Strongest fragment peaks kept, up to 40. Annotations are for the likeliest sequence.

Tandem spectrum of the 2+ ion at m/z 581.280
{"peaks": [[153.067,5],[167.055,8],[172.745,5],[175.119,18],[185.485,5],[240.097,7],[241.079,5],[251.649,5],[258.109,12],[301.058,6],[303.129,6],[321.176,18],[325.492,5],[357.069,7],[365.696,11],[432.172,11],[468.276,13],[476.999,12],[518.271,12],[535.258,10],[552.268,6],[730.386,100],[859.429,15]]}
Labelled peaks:
| m/z | ion |
|---|---|
| 175.119 | y1 |
| 730.386 | y7 |
| 365.696 | y7²⁺ |
| 859.429 | y8 |
| 303.129 | b3 |
| 432.172 | b4 |
| 240.097 | int(QE-H2O) |
| 258.109 | int(QE) |
Putative peptide: SSQEPTGNSVR
Est. probability: 90%
Alternatives: none
Elemental formula: C45H76N16O20; Monoisotopic mass: 1160.5422 Da; Share of listed intensity explained: 60%; Bonds covered: 3 of 10; Precursor neutral mass: 1160.545 Da

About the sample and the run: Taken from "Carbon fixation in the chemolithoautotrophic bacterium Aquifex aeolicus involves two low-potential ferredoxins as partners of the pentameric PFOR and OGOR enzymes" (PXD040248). Organism: Aquifex aeolicus. Conditions of this sample: strain: VF5; material: cells; medium: SME mineral medium with H2/CO2 and thiosulfate; time: late exponential phase; extract: soluble fraction. Proteolysis was carried out with trypsin. The fragmentation method was HCD, and the measurements were made on Q Exactive.